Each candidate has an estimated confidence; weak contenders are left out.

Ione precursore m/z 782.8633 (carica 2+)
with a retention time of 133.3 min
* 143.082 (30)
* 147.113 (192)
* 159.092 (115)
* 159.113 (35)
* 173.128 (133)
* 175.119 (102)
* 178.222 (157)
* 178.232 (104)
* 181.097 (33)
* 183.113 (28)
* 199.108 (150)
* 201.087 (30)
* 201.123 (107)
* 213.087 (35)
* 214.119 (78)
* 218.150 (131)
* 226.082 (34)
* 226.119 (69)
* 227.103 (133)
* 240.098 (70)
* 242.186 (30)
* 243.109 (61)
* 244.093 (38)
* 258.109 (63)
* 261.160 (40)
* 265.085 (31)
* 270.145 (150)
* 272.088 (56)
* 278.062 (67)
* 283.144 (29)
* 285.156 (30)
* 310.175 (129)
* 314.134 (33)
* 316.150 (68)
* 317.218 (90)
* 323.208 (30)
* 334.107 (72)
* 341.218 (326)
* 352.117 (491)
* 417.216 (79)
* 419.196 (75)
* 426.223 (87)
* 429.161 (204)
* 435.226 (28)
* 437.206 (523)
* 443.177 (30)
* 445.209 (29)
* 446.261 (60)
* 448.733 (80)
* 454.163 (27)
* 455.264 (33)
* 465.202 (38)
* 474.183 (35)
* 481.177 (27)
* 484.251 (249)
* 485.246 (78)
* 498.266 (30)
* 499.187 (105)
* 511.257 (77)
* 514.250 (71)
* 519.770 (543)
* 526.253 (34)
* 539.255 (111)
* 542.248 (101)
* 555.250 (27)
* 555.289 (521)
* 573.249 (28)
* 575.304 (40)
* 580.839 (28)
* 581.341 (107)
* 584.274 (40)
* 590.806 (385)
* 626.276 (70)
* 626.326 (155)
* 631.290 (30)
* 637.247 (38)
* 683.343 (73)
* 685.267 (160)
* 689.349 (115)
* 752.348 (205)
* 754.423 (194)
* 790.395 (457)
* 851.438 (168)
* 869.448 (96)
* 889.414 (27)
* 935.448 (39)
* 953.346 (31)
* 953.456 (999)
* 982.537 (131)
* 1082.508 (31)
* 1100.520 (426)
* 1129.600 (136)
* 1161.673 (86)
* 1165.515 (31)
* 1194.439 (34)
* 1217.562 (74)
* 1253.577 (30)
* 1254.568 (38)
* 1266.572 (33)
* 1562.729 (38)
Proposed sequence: LC(triox)SLFYTNEEVAK (0.90)
Modifications: trioxidation on C2; Calculated monoisotopic mass: 1563.7127 Da; Precursor mass error: -0.4 ppm; Bonds covered: 11 of 12; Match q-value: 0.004; Measured neutral mass: 1563.712 Da; Stretches of unproven order: L1-C2
Ion assignments:
y1: 147.113
y2: 218.150
y3: 317.218
y4: 446.261
y5: 575.304
y6: 689.349
y7: 790.395
y8: 953.456
y9: 1100.520
b2: 265.085
b3: 352.117
b4: 465.202
y2-NH3: 201.123
y8-H2O: 935.448
y9-H2O: 1082.508
b3-H2O: 334.107
a4: 437.206
TNEE internal: 474.183
C(triox)SLF internal: 499.187
SLFY internal: 511.257

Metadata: The sample is from Mus musculus. Conditions of this sample: strain: TSGFP trophoblast stem cell line; material: trophoblast stem cells; genotype: Tbl1x-3xFlag overexpression; treatment: PD0325901; dose: 3 µM; extract: anti-FLAG co-immunoprecipitation of nuclear extract, on-bead digest; method: Orbitrap Fusion Lumos. The protease here was trypsin. Precursor fragmentation: HCD.